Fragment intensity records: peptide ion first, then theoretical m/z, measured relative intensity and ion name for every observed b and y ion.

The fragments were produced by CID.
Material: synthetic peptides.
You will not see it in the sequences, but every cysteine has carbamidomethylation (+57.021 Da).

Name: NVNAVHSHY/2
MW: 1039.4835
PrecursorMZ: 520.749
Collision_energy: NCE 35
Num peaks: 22
182.081 133 y1
214.119 258 b2
272.119 3 y4²⁺
318.167 4 b6²⁺
319.140 74 y2
321.653 1 y5²⁺
328.162 88 b3
357.172 17 y6²⁺
399.199 214 b4
406.172 209 y3
414.193 295 y7²⁺
430.212 433 b8²⁺
463.728 263 y8²⁺
498.267 201 b5
543.231 310 y4
635.326 129 b6
642.299 267 y5
713.337 234 y6
722.358 30 b7
827.379 999 y7
859.417 133 b8
926.448 7 y8

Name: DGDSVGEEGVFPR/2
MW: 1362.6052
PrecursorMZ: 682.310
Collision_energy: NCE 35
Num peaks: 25
272.172 189 y2
288.083 37 b3
375.115 55 b4
417.211 4 y7²⁺
419.240 686 y3
474.183 142 b5
495.256 13 y9²⁺
518.309 34 y4
531.205 27 b6
538.772 31 y10²⁺
575.330 197 y5
596.286 15 y11²⁺
624.796 15 y12²⁺
660.247 101 b7
704.373 192 y6
789.290 117 b8
833.415 91 y7
846.311 23 b9
890.437 999 y8
945.380 496 b10
989.505 123 y9
1076.537 52 y10
1092.448 233 b11
1189.501 11 b12
1191.564 1 y11

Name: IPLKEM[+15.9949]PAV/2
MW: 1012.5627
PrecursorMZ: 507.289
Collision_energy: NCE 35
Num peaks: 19
189.123 2 y2
211.144 35 b2
286.176 49 y3
324.228 18 b3
364.704 3 b6²⁺
402.220 21 y7²⁺
413.231 14 b7²⁺
433.212 9 y4
448.749 612 b8²⁺
450.747 999 y8²⁺
452.323 27 b4
562.254 4 y5
581.366 5 b5
690.349 46 y6
728.401 66 b6
803.433 116 y7
825.454 2 b7
896.491 11 b8
900.486 72 y8

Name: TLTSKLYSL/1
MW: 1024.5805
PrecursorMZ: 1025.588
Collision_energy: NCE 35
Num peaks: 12
316.187 12 b3
382.197 5 y3
403.219 23 b4
495.281 19 y4
531.314 163 b5
623.376 67 y5
644.398 529 b6
710.408 113 y6
807.461 999 b7
811.456 120 y7
894.493 535 b8
924.540 3 y8

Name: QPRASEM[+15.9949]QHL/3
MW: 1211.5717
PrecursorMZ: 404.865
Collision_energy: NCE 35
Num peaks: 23
132.102 175 y1
135.084 1 y2²⁺
199.113 183 y3²⁺
226.119 1 b2
227.132 26 b4²⁺
269.161 177 y2
270.648 15 b5²⁺
272.631 790 y4²⁺
335.169 14 b6²⁺
337.152 246 y5²⁺
382.220 72 b3
397.219 309 y3
408.687 19 b7²⁺
416.187 6 y7²⁺
494.237 38 y8²⁺
540.289 5 b5
541.246 465 b9²⁺
542.764 118 y9²⁺
544.255 999 y4
669.331 5 b6
673.297 115 y5
760.329 11 y6
944.425 1 b8

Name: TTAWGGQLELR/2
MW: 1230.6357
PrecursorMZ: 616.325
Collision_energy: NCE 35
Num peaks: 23
175.119 12 y1
203.103 38 b2
274.140 56 b3
288.203 122 y2
358.208 1 y6²⁺
417.246 130 y3
460.219 192 b4
479.759 132 y8²⁺
515.277 483 y9²⁺
517.241 83 b5
530.330 116 y4
565.801 38 y10²⁺
574.262 14 b6
658.388 52 y5
702.321 30 b7
715.410 302 y6
772.431 999 y7
815.405 47 b8
944.447 69 b9
958.510 457 y8
1029.548 268 y9
1057.531 44 b10
1130.595 1 y10

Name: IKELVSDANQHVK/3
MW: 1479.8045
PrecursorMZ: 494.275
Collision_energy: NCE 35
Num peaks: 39
147.113 16 y1
186.118 5 b3²⁺
192.124 1 y3²⁺
242.186 77 b2
246.181 32 y2
256.153 16 y4²⁺
292.194 7 b5²⁺
313.174 20 y5²⁺
335.710 5 b6²⁺
348.693 193 y6²⁺
371.229 56 b3
383.240 31 y3
393.224 24 b7²⁺
406.206 36 y7²⁺
428.742 13 b8²⁺
449.723 154 y8²⁺
484.313 30 b4
485.764 72 b9²⁺
499.257 47 y9²⁺
511.299 31 y4
549.793 9 b10²⁺
555.799 102 y10²⁺
583.381 54 b5
618.323 55 b11²⁺
620.320 999 y11²⁺
625.342 88 y5
667.857 167 b12²⁺
670.413 17 b6
684.367 282 y12²⁺
696.379 59 y6
785.440 70 b7
811.406 39 y7
856.477 7 b8
898.438 96 y8
970.520 2 b9
997.506 18 y9
1098.579 3 b10
1110.590 2 y10
1239.633 1 y11

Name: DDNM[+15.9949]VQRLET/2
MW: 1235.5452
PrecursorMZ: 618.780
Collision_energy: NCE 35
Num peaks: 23
231.061 38 b2
249.108 19 y2
323.680 1 y5²⁺
345.104 5 b3
362.192 12 y3
373.214 1 y6²⁺
438.187 25 b7²⁺
492.139 30 b4
494.729 139 b8²⁺
503.753 30 y8²⁺
518.293 88 y4
559.251 999 b9²⁺
561.266 21 y9²⁺
591.208 48 b5
646.352 48 y5
719.266 67 b6
745.420 24 y6
875.368 72 b7
892.456 8 y7
988.452 161 b8
1006.499 2 y8
1117.494 26 b9
1121.526 1 y9

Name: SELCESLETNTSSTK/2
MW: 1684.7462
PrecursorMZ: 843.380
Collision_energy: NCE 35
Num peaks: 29
248.160 22 y2
330.166 78 b3
335.193 120 y3
422.225 166 y4
490.197 133 b4
523.272 186 y5
534.264 7 y10²⁺
598.786 9 y11²⁺
619.239 235 b5
637.315 385 y6
678.801 215 y12²⁺
706.271 134 b6
735.343 693 y13²⁺
738.363 899 y7
819.355 279 b7
867.405 999 y8
948.398 347 b8
980.490 463 y9
1049.446 258 b9
1067.521 860 y10
1163.489 86 b10
1196.564 518 y11
1264.536 184 b11
1351.568 81 b12
1356.595 282 y12
1438.600 30 b13
1469.679 52 y13
1539.648 37 b14
1598.721 2 y14

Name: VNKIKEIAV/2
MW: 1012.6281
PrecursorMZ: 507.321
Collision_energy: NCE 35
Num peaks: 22
189.123 161 y2
214.119 171 b2
228.152 11 b4²⁺
280.176 3 y5²⁺
292.200 6 b5²⁺
302.207 35 y3
336.718 3 y6²⁺
342.214 138 b3
400.766 258 y7²⁺
413.263 101 b7²⁺
431.250 113 y4
448.782 999 b8²⁺
455.298 276 b4
457.787 649 y8²⁺
559.345 286 y5
583.393 65 b5
672.429 464 y6
712.435 70 b6
800.524 355 y7
825.519 327 b7
896.556 166 b8
914.567 32 y8